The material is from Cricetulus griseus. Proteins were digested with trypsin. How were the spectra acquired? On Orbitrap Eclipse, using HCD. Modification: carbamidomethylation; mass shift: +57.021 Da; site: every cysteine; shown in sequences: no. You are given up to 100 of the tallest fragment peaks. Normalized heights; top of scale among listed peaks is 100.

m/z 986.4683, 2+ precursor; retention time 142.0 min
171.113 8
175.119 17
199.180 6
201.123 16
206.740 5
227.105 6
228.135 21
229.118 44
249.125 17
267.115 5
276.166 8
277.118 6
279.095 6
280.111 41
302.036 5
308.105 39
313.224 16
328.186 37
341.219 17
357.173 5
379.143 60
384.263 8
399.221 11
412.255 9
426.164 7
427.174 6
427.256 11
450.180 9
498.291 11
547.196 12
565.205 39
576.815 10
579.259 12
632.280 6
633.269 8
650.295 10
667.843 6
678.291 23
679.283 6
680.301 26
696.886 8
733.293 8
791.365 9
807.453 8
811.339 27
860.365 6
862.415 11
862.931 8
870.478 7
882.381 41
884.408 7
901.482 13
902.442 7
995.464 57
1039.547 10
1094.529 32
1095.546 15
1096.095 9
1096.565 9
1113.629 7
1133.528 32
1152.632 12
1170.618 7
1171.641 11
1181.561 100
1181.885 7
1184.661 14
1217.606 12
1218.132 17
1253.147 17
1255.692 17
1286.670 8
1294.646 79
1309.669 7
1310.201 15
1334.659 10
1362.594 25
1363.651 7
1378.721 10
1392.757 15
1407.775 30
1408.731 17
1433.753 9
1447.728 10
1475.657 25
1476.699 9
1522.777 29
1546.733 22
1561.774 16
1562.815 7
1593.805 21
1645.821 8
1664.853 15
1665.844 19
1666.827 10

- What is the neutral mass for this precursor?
  The expression (m/z − 1.00728) × 2 evaluates to 1970.922 Da.

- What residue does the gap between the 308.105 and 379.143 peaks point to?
  Peak-to-peak difference 71.038; matches alanine (A), residue mass 71.037.

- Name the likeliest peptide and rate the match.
  - CFAADIISVLAMTMSGER: 99%

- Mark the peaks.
  175.12 (y1), 579.26 (y5), 680.30 (y6), 811.34 (y7), 882.38 (y8), 995.46 (y9), 1094.53 (y10), 1181.56 (y11), 1294.65 (y12), 1522.78 (y14), 1593.81 (y15), 1664.85 (y16), 308.11 (b2), 379.14 (b3), 450.18 (b4), 565.21 (b5), 678.29 (b6), 791.37 (b7), 547.20 (b5-H2O), 280.11 (a2), 650.30 (a6), 201.12 (IS internal), 229.12 (DI internal), 1665.84 (y16 M+1)
Likely co-fragmented peptide: IGGILANELSVDEAALHAAVIAINEAIDR, charge 3, m/z 986.86; its peaks: 171.11 (b2), 228.14 (b3), 341.22 (b4), 1113.63 (y10), 1184.66 (y11), 1255.69 (y12), 1392.76 (y13)